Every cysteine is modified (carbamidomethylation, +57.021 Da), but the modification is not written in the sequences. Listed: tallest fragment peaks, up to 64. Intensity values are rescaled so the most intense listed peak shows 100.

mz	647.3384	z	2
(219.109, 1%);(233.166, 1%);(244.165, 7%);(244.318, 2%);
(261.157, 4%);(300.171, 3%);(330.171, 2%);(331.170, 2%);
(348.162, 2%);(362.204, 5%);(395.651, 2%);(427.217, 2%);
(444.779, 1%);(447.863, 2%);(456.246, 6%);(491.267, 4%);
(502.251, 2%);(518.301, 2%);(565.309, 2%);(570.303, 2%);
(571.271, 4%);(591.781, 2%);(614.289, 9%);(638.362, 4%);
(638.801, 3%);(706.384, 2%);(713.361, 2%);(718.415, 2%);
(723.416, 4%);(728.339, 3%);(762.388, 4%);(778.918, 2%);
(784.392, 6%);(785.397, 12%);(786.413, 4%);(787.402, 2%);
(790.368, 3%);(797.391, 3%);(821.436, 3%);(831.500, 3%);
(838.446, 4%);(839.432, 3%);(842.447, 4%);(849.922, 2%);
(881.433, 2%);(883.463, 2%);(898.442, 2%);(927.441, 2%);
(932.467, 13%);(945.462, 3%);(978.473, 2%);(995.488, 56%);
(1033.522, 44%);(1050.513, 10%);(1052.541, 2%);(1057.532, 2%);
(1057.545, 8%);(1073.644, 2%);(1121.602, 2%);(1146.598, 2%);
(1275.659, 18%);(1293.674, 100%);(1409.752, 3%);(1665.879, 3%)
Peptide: FLTFK[+86.0368]DPDPK
Probability correct: 90%
Could also be: nothing close
PTMs: hydroxyisobutyrylation on K5; Monoisotopic mass: 1292.6653 Da; Matched intensity: 54%; Taxon: Mus musculus; Stretches of unproven order: P7-D8, P9-K10
Assigned peaks: 1293.674 precursor; 1033.522 y8; 932.467 y7; 785.397 y6; 1050.513 b8; 244.165 y2; 456.246 y4; 362.204 b3; 571.271 y5; 491.267 b4-H2O; 838.446 b6; 723.416 b5; 261.157 b2; 1146.598 y9; 706.384 b5-NH3; 427.217 K[+86.0368]DP internal; 233.166 a2

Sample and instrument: organism=Mus musculus. Experimental condition: material: kidney. The digest was prepared with trypsin. Tandem mass spectra were obtained on timsTOF Pro. These are deconvoluted peaks, so an ion of higher charge, the precursor included, can appear at its 1+ m/z.